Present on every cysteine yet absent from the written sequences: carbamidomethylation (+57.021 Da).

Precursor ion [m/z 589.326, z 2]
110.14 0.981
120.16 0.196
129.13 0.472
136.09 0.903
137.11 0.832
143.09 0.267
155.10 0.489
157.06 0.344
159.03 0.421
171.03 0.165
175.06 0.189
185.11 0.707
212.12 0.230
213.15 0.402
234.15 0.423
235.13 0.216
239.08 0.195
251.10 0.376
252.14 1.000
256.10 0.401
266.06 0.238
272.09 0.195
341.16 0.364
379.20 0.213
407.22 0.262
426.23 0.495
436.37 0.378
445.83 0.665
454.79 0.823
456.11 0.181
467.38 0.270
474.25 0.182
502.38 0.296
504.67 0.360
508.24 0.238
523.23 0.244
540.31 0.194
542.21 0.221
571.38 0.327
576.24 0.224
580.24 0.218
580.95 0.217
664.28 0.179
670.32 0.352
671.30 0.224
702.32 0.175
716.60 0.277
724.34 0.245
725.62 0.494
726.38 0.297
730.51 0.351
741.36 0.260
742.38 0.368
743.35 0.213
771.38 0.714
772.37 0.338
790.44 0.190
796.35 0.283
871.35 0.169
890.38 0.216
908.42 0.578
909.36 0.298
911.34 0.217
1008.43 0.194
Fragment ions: 155.10 (y_1), 252.14 (y_2), 436.37 (y_4), 523.23 (y_5), 670.32 (y_6), 771.38 (y_7), 908.42 (y_8), 454.79 (y_8++), 157.06 (b_2), 407.22 (b_4), 508.24 (b_5), 742.38 (b_7), 234.15 (y_2-H2O), 724.34 (b_7-H2O), 129.13 (a_2), 379.20 (a_4), 580.24 (precursor-H2O++), 110.14 (imm. H), 120.16 (imm. F), 743.35 (b_7 isotope), 772.37 (y_7 isotope), 909.36 (y_8 isotope)
Match: GVLHTFSPSPK[Label:13C(6)15N(2)] [confident, 99%]
PTMs: a heavy SILAC label on K11 | Theoretical neutral mass: 1176.6383 Da | Explained intensity: 41% | Protein's organism: Homo sapiens | Residues the ladder does not order: G1-V2, P8-S9

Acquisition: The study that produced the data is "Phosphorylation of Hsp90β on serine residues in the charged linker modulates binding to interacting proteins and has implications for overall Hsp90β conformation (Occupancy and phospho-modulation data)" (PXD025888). The sample under study is from Homo sapiens. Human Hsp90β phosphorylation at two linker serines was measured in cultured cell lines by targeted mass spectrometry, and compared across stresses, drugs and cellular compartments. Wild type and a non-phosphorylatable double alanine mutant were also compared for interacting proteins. Data were collected on Orbitrap Fusion. Fragment tolerance: 0.5 m/z.